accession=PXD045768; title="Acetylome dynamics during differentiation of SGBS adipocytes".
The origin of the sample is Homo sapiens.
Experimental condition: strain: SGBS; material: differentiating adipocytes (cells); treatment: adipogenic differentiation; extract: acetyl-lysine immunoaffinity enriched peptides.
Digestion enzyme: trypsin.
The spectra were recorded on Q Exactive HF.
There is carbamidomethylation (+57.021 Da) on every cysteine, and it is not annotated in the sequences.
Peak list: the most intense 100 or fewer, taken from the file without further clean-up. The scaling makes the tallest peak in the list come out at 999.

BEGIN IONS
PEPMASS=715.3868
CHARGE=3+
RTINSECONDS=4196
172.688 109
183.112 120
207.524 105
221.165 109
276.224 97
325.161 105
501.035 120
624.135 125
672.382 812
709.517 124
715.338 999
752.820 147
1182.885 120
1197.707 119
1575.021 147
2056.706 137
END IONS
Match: TLWALSERLIQERLGSQSG
Certainty: 0.60
Alternatives: n/a
Explained peaks: 672.382: b6